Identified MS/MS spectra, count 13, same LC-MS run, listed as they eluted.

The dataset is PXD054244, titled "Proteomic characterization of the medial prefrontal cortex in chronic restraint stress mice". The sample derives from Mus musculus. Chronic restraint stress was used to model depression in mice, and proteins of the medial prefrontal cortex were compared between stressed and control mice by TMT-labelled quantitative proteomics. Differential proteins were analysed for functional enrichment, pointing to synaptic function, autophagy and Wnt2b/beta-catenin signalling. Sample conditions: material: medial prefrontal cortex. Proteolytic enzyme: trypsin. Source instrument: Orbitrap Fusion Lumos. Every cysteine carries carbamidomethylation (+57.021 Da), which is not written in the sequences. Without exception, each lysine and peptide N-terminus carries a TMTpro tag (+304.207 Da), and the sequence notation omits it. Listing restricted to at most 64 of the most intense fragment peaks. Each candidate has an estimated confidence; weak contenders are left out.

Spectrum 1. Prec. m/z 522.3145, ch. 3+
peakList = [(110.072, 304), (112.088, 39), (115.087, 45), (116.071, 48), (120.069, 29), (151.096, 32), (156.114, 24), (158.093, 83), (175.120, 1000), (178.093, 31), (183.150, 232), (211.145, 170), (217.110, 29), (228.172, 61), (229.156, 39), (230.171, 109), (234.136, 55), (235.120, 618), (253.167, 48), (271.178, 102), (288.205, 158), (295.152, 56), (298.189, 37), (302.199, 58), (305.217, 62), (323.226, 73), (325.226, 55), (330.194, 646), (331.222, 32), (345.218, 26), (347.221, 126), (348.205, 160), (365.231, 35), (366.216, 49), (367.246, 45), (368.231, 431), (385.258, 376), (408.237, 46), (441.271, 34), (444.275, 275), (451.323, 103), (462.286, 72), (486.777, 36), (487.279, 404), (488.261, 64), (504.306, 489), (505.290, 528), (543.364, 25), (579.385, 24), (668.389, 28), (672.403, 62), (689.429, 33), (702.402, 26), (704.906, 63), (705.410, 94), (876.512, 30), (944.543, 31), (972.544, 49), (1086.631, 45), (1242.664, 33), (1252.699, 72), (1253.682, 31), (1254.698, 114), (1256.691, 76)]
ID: RVEPGEAAK (0.90)
Annotation: y1 451.32, y6 876.51, b3 689.43, b3^2 345.22, b6 972.54, b6^2 486.78, y2-NH3^2 253.17, y4-NH3 705.41, b2-NH3 543.36, b3-NH3 672.40, imm R-NH3 112.09, whole tag 305.22

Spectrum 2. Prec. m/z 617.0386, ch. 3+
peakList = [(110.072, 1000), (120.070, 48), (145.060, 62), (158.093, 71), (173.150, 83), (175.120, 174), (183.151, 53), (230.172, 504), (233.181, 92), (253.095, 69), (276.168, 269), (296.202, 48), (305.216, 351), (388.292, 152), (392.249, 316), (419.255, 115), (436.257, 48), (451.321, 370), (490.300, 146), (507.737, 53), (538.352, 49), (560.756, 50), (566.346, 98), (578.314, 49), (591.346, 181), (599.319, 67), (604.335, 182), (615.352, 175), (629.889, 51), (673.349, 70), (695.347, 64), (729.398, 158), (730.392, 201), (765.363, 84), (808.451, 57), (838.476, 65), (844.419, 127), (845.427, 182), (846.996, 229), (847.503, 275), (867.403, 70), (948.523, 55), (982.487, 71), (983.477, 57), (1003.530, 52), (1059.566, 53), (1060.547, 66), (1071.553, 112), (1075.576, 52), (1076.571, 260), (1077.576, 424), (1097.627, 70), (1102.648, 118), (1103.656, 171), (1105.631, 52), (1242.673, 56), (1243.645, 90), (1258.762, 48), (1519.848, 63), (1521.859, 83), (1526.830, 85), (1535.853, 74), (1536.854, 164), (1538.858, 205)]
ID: NATPYKDK (0.90)
Annotation: y1 451.32, y2 566.35, y5 1258.76, y5^2 629.89, b1 419.26, b2 490.30, b3 591.35, whole tag 305.22

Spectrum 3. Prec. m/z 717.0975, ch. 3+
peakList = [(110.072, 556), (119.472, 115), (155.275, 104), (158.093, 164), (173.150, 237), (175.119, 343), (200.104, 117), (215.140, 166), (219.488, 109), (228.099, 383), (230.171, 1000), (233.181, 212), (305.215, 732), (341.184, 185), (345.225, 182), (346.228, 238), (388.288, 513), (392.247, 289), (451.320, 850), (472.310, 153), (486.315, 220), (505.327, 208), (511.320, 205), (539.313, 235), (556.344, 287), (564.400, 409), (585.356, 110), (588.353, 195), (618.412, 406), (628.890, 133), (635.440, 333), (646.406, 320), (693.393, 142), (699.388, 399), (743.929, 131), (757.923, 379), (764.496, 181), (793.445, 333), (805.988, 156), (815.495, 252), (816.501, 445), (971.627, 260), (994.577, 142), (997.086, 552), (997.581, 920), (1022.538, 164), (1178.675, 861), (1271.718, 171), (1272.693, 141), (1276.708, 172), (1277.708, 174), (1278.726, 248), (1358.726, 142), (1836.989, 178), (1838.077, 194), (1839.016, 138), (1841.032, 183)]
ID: SFKPTSEEALK (0.99)
Annotation: y1 451.32, y2 564.40, y3 635.44, y4 764.50, y8 1178.68, y9^2 805.99, b1 392.25, b2 539.31, b3 971.63, b3^2 486.32, b5^2 585.36, b6^2 628.89, b7^2 693.39, b8^2 757.92, b9^2 793.45, y3-NH3 618.41, a2 511.32, whole tag 305.22

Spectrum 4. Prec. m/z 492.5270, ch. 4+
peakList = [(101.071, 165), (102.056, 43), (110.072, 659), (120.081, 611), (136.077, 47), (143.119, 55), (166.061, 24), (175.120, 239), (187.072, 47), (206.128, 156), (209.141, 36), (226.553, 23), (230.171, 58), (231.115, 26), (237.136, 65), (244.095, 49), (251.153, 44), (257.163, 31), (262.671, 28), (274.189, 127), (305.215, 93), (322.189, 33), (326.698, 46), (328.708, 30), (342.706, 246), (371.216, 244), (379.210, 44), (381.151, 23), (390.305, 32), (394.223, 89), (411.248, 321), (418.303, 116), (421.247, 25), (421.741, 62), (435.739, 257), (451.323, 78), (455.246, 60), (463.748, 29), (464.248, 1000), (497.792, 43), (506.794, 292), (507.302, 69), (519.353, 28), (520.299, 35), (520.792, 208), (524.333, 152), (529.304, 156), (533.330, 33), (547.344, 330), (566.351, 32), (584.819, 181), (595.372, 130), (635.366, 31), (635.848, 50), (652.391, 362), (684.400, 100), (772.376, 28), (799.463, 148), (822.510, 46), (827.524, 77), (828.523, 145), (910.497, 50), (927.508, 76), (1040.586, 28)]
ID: LEHGEGLQFGAIHVR (0.99)
Annotation: y1 175.12, y2 274.19, y3 411.25, y3^2 206.13, y4 524.33, y4^2 262.67, y5 595.37, y6 652.39, y6^2 326.70, y7 799.46, b1 418.30, b2 547.34, b3 684.40, b3^2 342.71, b4^2 371.22, b5^2 435.74, b6^2 464.25, b7 1040.59, b7^2 520.79, b8^2 584.82, y2-NH3 257.16, y3-NH3 394.22, y4-NH3 507.30, y6-NH3 635.37, y8-NH3 910.50, b6-H2O^2 455.25, a1 390.31, a2 519.35, internal GE 187.07, internal HV-CO 209.14, internal HV 237.14, internal GEG 244.10, internal IH 251.15, internal AIH 322.19, internal GAIH 379.21, internal HGEG 381.15, imm Q 101.07, imm E 102.06, imm H 110.07, imm F 120.08, whole tag 305.22

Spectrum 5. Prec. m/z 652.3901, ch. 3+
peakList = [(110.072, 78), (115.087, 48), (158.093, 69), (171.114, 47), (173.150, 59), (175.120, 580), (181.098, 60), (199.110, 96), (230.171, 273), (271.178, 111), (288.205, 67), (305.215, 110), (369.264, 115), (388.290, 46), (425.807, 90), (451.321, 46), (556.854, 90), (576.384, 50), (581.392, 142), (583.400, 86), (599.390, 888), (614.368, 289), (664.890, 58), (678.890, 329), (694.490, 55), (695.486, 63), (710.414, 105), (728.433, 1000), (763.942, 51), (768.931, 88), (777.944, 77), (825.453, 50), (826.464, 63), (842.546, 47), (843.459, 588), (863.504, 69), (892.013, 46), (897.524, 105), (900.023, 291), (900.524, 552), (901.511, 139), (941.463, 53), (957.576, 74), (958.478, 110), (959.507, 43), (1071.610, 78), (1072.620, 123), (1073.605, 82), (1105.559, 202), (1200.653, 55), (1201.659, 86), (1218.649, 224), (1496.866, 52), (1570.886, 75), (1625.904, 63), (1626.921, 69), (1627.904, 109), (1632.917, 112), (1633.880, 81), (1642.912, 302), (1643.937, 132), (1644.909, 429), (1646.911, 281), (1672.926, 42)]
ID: KIFDDEPTIIR (0.99)
Annotation: y1 175.12, y2 288.21, y5 599.39, y6 728.43, y7 843.46, y9 1105.56, y10 1218.65, b1^2 369.26, b2^2 425.81, b4^2 556.85, b5^2 614.37, b6^2 678.89, b8^2 777.94, y1-NH3 158.09, y2-NH3 271.18, y7-H2O 825.45, y8-NH3 941.46, b8-H2O^2 768.93, internal PT-CO 171.11, internal PT-H2O 181.10, internal PT 199.11, whole tag 305.22

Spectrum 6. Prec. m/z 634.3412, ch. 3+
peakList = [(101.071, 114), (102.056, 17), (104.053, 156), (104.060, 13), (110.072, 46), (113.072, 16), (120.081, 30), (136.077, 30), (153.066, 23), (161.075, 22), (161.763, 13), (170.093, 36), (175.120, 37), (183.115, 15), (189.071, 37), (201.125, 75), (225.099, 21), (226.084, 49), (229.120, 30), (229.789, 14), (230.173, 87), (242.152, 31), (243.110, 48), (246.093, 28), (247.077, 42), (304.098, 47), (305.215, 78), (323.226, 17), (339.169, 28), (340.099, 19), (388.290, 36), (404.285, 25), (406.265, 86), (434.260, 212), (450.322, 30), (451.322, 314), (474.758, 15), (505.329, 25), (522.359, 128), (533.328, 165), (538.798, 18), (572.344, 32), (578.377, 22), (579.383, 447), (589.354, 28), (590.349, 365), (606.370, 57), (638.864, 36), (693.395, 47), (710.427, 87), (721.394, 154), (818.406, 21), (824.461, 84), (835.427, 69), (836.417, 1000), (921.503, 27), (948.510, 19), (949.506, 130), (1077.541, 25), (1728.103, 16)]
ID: EVGMDLQNMGAK (0.90)
Annotation: y1 451.32, y2 522.36, y3 579.38, y4 710.43, y5 824.46, b1 434.26, b2 533.33, b3 590.35, b4 721.39, b5 836.42, b6 949.51, y4-NH3 693.40, b3-H2O 572.34, b5-H2O 818.41, a1 406.27, a2 505.33, a6 921.50, internal GM-CO 161.08, internal GM 189.07, internal DL-CO 201.13, internal DL 229.12, internal LQ 242.15, internal QN 243.11, internal NM 246.09, internal MD 247.08, internal GMD 304.10, imm Q 101.07, imm E 102.06, imm M 104.05, whole tag 305.22

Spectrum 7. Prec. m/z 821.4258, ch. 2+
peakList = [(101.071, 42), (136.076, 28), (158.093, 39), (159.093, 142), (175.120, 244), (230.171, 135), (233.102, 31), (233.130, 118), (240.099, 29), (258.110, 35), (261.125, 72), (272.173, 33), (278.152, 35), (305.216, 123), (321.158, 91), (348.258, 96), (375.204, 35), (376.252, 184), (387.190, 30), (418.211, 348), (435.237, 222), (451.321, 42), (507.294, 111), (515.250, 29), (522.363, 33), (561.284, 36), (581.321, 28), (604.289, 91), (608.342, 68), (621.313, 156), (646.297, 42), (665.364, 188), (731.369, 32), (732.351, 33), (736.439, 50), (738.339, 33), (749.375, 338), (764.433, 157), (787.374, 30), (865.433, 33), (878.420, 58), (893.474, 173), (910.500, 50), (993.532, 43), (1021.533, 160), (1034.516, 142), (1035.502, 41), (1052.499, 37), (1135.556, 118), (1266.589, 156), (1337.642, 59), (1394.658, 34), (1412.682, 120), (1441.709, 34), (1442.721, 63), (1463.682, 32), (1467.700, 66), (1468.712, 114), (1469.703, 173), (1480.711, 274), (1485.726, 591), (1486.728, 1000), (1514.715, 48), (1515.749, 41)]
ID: AMTGVEQWPYR (0.99)
Annotation: y1 175.12, y3 435.24, y4 621.31, y5 749.38, y6 878.42, y8 1034.52, y9 1135.56, y10 1266.59, b1 376.25, b2 507.29, b3 608.34, b4 665.36, b5 764.43, b6 893.47, b7 1021.53, y1-NH3 158.09, y2-NH3 321.16, y3-NH3 418.21, y4-NH3 604.29, y5-NH3 732.35, a1 348.26, a5 736.44, a7 993.53, internal PY-CO 233.13, internal EQ-H2O 240.10, internal EQ 258.11, internal PY 261.13, internal TGVE 387.19, imm Q 101.07, imm Y 136.08, imm W 159.09, whole tag 305.22

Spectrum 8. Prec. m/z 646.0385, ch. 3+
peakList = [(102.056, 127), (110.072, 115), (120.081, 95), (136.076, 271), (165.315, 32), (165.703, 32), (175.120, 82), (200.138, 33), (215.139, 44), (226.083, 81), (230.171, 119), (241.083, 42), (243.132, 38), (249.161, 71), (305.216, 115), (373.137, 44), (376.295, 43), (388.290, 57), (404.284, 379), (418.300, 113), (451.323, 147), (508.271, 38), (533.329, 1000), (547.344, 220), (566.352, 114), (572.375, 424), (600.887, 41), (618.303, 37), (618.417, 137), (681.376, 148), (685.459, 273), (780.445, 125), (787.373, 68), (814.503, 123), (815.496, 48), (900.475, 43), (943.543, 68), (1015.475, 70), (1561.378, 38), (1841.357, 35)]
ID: VPAIEENVVDDK (0.99)
Annotation: y1 451.32, y2 566.35, y3 681.38, y4 780.45, b1 404.28, b3 572.38, b4 685.46, b5 814.50, b6 943.54, internal EEN 373.14, imm E 102.06, whole tag 305.22

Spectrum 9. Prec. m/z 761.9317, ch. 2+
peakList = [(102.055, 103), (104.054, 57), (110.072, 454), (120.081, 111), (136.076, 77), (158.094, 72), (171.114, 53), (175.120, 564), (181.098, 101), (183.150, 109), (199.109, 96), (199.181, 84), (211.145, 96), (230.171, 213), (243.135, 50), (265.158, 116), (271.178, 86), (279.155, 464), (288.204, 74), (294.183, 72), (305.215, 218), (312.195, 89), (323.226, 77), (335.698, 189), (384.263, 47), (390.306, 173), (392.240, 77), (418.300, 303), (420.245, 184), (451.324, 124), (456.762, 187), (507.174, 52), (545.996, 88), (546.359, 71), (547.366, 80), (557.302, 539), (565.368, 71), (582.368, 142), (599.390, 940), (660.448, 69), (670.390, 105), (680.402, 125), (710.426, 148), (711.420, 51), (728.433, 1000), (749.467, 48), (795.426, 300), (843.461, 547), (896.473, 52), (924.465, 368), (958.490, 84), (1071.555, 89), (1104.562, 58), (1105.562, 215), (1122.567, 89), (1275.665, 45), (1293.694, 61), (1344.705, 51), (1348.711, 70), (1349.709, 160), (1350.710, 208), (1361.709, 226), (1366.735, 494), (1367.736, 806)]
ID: IFDDEPTIIR (0.99)
Annotation: y1 175.12, y2 288.20, y5 599.39, y6 728.43, y7 843.46, y8 958.49, y9 1105.56, b1 418.30, b2 565.37, b3 680.40, b4 795.43, b5 924.47, b7 1122.57, y1-NH3 158.09, y2-NH3 271.18, y3-NH3 384.26, y5-NH3 582.37, y6-H2O 710.43, b7-H2O 1104.56, a1 390.31, a5 896.47, internal PT-CO 171.11, internal PT-H2O 181.10, internal PT 199.11, internal PTI-H2O 294.18, internal PTI 312.20, internal FDDE 507.17, imm E 102.06, imm F 120.08, whole tag 305.22

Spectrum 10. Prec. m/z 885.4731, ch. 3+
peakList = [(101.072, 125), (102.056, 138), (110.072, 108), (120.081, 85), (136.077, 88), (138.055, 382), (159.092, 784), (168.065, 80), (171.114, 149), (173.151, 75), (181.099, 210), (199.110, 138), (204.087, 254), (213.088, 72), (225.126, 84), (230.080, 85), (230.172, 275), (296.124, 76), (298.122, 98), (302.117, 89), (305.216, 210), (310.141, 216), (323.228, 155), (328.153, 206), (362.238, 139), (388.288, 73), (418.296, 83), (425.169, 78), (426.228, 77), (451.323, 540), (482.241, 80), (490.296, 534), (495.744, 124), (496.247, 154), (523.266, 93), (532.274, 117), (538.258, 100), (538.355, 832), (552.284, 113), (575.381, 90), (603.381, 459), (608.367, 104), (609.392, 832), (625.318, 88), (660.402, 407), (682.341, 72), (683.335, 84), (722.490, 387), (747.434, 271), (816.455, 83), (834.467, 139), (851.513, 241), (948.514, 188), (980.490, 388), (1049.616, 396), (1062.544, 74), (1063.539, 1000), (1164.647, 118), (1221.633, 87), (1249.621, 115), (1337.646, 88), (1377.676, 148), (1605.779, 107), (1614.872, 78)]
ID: GQLGSSNDWQLDPTELASK (0.99)
Annotation: y1 451.32, y2 538.36, y3 609.39, y5 851.51, y7 1049.62, y8 1164.65, b1 362.24, b2 490.30, b3 603.38, b4 660.40, b5 747.43, b6 834.47, b7 948.51, b8 1063.54, b9 1249.62, b10 1377.68, b12 1605.78, b6-H2O 816.46, a3 575.38, internal LG 171.11, internal PT-H2O 181.10, internal PT 199.11, internal DP 213.09, internal ND 230.08, internal DW 302.12, internal PTE-H2O 310.14, internal PTE 328.15, imm Q 101.07, imm E 102.06, imm W 159.09, whole tag 305.22

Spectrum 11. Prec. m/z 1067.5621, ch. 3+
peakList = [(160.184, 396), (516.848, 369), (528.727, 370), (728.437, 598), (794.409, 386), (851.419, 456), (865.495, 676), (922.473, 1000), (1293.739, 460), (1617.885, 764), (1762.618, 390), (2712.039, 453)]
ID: ESLCGASTSCLLPVQVVTEHPLELTR (0.90)
Annotation: y6 728.44, y7 865.50, y11 1293.74, y14 1617.89, b4 794.41, b5 851.42, b6 922.47

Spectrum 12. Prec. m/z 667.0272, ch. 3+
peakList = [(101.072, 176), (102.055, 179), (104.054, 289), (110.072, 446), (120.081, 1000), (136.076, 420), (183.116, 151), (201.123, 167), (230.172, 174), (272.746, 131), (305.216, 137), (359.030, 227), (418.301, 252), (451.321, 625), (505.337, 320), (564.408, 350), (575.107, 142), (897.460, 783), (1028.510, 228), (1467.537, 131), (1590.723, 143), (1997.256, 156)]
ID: ISYNDMFEMLK (0.99)
Annotation: y1 451.32, y2 564.41, b1 418.30, b2 505.34, b5 897.46, b6 1028.51, imm E 102.06, imm M 104.05, imm F 120.08, imm Y 136.08, whole tag 305.22

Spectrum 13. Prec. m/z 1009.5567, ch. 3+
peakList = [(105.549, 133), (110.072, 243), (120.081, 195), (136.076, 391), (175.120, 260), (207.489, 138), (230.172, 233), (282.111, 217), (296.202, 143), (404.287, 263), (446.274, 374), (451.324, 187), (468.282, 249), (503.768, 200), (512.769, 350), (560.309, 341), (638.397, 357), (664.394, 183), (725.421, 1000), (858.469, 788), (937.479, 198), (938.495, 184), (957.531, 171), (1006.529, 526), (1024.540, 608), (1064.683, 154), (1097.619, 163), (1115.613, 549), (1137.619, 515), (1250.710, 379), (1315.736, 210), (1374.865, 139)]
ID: YGISPDSIILYGQSIGTVPTVDLASR (0.90)
Annotation: y1 175.12, y4 446.27, y8 858.47, y9 957.53, y11 1115.61, y13 1315.74, b1 468.28, b3 638.40, b4 725.42, b7 1024.54, b8 1137.62, b9 1250.71, y11-H2O 1097.62, b7-H2O 1006.53, imm Y 136.08